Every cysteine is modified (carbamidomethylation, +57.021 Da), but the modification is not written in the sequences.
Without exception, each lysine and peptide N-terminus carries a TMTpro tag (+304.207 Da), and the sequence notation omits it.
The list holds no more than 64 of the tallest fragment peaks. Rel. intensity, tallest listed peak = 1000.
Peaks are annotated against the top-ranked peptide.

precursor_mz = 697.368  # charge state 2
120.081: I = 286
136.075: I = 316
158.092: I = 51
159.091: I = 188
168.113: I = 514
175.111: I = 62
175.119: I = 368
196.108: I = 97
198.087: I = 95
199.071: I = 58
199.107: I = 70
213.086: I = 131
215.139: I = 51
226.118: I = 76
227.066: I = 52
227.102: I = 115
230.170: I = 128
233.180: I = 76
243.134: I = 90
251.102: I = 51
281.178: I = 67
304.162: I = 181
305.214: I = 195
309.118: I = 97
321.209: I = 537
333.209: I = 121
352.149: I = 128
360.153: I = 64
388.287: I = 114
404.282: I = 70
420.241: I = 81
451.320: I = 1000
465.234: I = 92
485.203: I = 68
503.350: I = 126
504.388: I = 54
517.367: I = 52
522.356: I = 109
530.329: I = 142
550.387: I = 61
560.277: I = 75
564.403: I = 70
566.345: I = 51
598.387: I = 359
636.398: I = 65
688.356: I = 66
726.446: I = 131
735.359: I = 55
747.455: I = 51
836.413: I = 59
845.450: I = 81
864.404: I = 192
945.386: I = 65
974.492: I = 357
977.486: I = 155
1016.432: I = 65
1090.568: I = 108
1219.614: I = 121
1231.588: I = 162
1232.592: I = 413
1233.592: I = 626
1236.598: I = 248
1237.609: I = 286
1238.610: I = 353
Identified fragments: [(175.119, "y1 +R"), (304.162, "y2 +E"), (530.329, "y4 +LL"), (845.450, "y6 +WE"), (974.492, "y7 +E"), (420.241, "b1 +D"), (735.359, "b3 +EW"), (864.404, "b4 +E"), (977.486, "b5 +L"), (1090.568, "b6 +L"), (1219.614, "b7 +E"), (158.092, "y1-17"), (836.413, "a4"), (688.356, "precursor-18^2"), (159.091, "imm(W)"), (305.214, "intact tag")]
Best match: DEWELLER
ID confidence: 0.99
Next best: -
Theoretical neutral mass: 1392.7210 Da
Matched intensity: 23%
Bond coverage: 7 of 7
Protein: von Willebrand factor A domain-containing protein 5A (AW551984, Q8BGF0)
Protein positions: 761-768
Precursor neutral mass: 1392.721 Da
Residues the ladder does not order: none

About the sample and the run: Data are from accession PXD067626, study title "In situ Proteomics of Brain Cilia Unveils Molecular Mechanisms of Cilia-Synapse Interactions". Origin (species): Mus musculus. Conditions of this sample: extract: streptavidin-enriched biotinylated proteins; fraction: fraction 2. Enzyme used for proteolysis: trypsin. The peptide ions were fragmented by HCD.